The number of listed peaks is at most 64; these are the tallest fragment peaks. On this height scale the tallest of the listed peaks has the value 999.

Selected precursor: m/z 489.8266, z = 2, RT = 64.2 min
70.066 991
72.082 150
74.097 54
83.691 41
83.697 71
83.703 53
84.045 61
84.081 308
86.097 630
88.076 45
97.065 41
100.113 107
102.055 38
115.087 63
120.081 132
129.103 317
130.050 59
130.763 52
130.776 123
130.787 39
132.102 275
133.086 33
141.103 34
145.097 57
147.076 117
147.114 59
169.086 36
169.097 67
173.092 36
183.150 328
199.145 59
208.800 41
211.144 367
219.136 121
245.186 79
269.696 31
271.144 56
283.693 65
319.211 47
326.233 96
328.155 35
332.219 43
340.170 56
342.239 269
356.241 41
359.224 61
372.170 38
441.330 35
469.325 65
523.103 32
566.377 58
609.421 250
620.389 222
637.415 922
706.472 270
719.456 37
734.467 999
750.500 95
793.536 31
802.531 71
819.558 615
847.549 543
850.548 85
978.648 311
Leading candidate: KARIPAPLL
Match confidence: very high, 99%
Modifications: none
Molecular formula: C46H83N13O10
Calculated mass: 977.6386 Da
Error: +0.1 ppm
Explained intensity: 75%
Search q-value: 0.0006
Residues the ladder does not order: A2-R3
Annotated peaks:
70.066 991 imm(P)
72.082 150 ?
74.097 54 ?
83.691 41 ?
83.697 71 ?
83.703 53 ?
84.045 61 ?
84.081 308 imm(K-NH3)
86.097 630 imm(L/I)
88.076 45 ?
97.065 41 ?
100.113 107 ?
102.055 38 ?
115.087 63 ?
120.081 132 ?
129.103 317 ?
130.050 59 ?
130.763 52 ?
130.776 123 ?
130.787 39 ?
132.102 275 y1
133.086 33 ?
141.103 34 internal-PA-CO
145.097 57 ?
147.076 117 ?
147.114 59 ?
169.086 36 ?
169.097 67 internal-PA
173.092 36 ?
183.150 328 internal-IP-CO
199.145 59 ?
208.800 41 ?
211.144 367 internal-IP
219.136 121 ?
245.186 79 y2
269.696 31 ?
271.144 56 ?
283.693 65 b5 2+
319.211 47 b6 2+
326.233 96 ?
328.155 35 ?
332.219 43 ?
340.170 56 ?
342.239 269 y3
356.241 41 b3
359.224 61 b7-NH3 2+
372.170 38 ?
441.330 35 a4
469.325 65 b4
523.103 32 ?
566.377 58 b5
609.421 250 a6
620.389 222 b6-NH3
637.415 922 b6
706.472 270 a7
719.456 37 ?
734.467 999 b7
750.500 95 ?
793.536 31 ?
802.531 71 ?
819.558 615 a8
847.549 543 b8
850.548 85 y8
978.648 311 precursor

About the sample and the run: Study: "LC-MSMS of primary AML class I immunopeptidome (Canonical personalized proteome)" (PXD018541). The specimen is from Homo sapiens. Keep in mind that nobody digested this sample with a protease before measuring it. The instrument used was Q Exactive HF.